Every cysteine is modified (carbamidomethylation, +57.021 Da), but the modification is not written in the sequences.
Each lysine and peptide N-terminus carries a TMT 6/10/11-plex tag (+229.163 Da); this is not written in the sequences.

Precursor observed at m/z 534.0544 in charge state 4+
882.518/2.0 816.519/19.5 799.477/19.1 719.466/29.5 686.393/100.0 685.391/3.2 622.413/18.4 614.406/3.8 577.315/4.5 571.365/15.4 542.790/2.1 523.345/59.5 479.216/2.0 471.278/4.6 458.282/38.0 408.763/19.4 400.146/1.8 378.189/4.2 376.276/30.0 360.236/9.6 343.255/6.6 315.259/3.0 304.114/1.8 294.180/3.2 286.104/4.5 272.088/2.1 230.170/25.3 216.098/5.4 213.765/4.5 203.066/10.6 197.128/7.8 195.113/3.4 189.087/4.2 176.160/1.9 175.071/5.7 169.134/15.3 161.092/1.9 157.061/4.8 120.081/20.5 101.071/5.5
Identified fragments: imm(Q) 101.071; imm(F) 120.081; internal TS-CO 161.092; internal PV-CO 169.134; internal SD-CO 175.071; internal TS 189.087; internal PP 195.113; internal PV 197.128; internal SD 203.066; internal SQ 216.098; intact tag 230.170; internal TSD-H2O 286.104; internal PPV 294.180; internal TSD 304.114; a1 315.259; b1 343.255; y4 2+ 360.236; y1 376.276; y5 2+ 408.763; b2 458.282; y2 523.345; b3 571.365; y3 622.413; b4 686.393; y4 719.466; b5 799.477; y5 816.519; b6-H2O 882.518
Candidate: LDLDLTSDSQPPVFK, 99%
Modifications: only the fixed ones; Molecular formula: C91[13C]8H159N19[15N]2O30; Error: +5.3 ppm; Bond coverage: 10 of 14; From protein: Transcription intermediary factor 1-beta (Trim28, Q62318); Residues: 493-507; Taxon: Mus musculus; Measured neutral mass: 2132.188 Da; Residues whose order the peaks leave open: T6-Q10

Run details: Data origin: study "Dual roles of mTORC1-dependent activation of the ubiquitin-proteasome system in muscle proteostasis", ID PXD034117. This one is from Mus musculus. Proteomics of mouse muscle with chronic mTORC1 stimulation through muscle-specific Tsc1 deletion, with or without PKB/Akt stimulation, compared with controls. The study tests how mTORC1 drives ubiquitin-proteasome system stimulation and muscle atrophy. Recorded for this sample: material: skeletal muscle. Peptides were produced with trypsin as the protease. The instrument in this experiment was Q Exactive HF.